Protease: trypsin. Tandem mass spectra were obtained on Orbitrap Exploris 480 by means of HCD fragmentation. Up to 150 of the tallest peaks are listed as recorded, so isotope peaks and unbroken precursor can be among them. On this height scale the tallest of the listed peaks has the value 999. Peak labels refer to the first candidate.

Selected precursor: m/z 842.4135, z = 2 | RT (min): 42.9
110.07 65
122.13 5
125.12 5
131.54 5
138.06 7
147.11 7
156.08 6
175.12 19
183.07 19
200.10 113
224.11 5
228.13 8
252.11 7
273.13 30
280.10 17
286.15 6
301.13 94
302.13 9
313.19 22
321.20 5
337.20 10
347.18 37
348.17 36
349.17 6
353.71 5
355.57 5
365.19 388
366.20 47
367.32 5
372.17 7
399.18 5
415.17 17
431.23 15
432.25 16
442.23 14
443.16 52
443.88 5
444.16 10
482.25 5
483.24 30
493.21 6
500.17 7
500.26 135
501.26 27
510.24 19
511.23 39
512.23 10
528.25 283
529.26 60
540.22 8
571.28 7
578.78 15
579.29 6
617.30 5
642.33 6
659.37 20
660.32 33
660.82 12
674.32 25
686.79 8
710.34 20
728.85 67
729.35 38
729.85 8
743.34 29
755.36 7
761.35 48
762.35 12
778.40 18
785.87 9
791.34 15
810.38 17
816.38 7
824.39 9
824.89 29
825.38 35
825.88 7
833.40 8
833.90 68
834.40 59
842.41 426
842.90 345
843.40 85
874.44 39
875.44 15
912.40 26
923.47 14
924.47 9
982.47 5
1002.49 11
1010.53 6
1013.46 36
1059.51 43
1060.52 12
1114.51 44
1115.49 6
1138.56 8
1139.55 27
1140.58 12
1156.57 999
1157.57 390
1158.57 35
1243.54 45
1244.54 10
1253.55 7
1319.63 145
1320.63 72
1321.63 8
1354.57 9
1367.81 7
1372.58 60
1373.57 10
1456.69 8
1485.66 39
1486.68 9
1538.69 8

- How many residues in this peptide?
  It contains 15 residues.

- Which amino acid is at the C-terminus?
  R = arginine.

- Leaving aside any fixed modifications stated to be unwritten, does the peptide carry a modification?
  No, there is none to report.

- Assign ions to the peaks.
  y1+ 175.12, y3+ 431.23, y5+ 617.30, y6+ 674.32, y7+ 761.35, y8+ 874.44, y9+ 1002.49, y10+ 1059.51, y11+ 1156.57, y11++ 578.78, y12+ 1319.63, y12++ 660.32, y13+ 1456.69, y13++ 728.85, y14++ 785.87, b2+ 228.13, b3+ 365.19, b4+ 528.25, b7+ 810.38, b8+ 923.47, b14++ 755.36, y2-NH3+ 286.15, y7-H2O+ 743.34, y7-H2O++ 372.17, y11-H2O+ 1138.56, y11-NH3+ 1139.55, b3-H2O+ 347.18, b3-NH3+ 348.17, b4-H2O+ 510.24, b4-NH3+ 511.23, a3+ 337.20, a4+ 500.26, precursor-H2O++ 833.40, precursor-NH3++ 833.90, precursor++ 842.41, internal NH 252.11, internal HY-CO 273.13, internal HY 301.13, internal NHY 415.17, imm(H) 110.07, internal HY M+1 302.13, b3-NH3+ M+1 349.17, b3+ M+1 366.20, a4+ M+1 501.26, b4-NH3+ M+1 512.23, b4+ M+1 529.26, y11++ M+1 579.29, y12++ M+1 660.82, y13++ M+1 729.35, y13++ M+2 729.85, y7+ M+1 762.35, precursor-NH3++ M+1 834.40, y8+ M+1 875.44, b8+ M+1 924.47, y10+ M+1 1060.52, y11+ M+1 1157.57, y11+ M+2 1158.57, y12+ M+1 1320.63, y12+ M+2 1321.63

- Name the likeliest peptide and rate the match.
  LNHYPGQLSGGEQQR 99%
Apparently also in the isolation window: AQIEETTSDYDREK (2+, m/z 842.88): y1+ 147.11, b2+ 200.10, b3+ 313.19, b4+ 442.23, y5+ 710.34, y6+ 825.38, y7+ 912.40, y10+ 1243.54, y11+ 1372.58, y12+ 1485.66